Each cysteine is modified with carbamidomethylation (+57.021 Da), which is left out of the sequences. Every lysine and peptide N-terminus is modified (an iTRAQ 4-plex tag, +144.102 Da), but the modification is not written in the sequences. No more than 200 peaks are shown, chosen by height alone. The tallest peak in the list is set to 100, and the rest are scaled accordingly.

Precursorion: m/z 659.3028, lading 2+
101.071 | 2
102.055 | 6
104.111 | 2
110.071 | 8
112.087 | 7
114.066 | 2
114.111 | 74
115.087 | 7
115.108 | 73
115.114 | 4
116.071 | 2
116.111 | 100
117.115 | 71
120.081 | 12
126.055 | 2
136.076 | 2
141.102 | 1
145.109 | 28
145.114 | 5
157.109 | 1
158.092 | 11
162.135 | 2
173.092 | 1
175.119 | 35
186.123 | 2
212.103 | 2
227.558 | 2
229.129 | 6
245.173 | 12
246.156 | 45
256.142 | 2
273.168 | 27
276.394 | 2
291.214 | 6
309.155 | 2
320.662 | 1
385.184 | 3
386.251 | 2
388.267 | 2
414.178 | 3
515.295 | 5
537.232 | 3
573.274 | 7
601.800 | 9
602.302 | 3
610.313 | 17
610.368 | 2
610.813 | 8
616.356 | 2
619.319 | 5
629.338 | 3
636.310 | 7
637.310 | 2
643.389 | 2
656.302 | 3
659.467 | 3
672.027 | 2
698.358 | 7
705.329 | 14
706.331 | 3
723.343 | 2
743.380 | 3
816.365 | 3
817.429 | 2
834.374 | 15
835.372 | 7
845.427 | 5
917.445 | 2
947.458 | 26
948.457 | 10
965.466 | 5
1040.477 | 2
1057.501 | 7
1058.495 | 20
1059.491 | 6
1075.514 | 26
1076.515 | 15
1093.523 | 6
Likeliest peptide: QLES(ph)GGFEAR 0.99
Error: +2.0 ppm | Matched intensity: 76% | Bonds covered: 6 of 9 | Protein: Exocyst complex component 8 (Exoc8, Q6PGF7) | Residues: 12-21 | Neutral mass: 1316.591 Da | Order not shown by the fragments: G5-E8
Fragment ions: 101.071 immonium Q, 102.055 immonium E, 112.087 immonium R-NH3, 114.111 reporter, 115.108 reporter, 115.114 reporter, 116.111 reporter, 117.115 reporter, 120.081 immonium F, 145.109 intact tag, 157.109 y1-H2O, 158.092 y1-NH3, 175.119 y1, 229.129 y2-NH3, 245.173 a1, 246.156 y2, 273.168 b1, 386.251 b2, 515.295 b3, 610.313 parent-H3PO4++, 610.813 parent-H3PO4++ iso1, 636.310 y6, 637.310 y6 iso1, 698.358 b6-H3PO4, 705.329 y7-H3PO4, 706.331 y7-H3PO4 iso1, 834.374 y8-H3PO4, 835.372 y8-H3PO4 iso1, 845.427 b7-H3PO4, 947.458 y9-H3PO4, 948.457 y9-H3PO4 iso1

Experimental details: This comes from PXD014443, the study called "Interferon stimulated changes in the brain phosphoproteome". The sample was prepared from Mus musculus. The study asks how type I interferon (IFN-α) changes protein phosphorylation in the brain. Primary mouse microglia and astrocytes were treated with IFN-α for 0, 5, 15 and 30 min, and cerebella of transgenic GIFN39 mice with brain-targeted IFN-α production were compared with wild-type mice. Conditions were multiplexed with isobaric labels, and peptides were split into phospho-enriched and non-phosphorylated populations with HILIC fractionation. Sample details: material: primary astrocytes; extract: singly phosphorylated peptides; fraction: 2. Protease used: trypsin. Acquisition instrument: Q Exactive.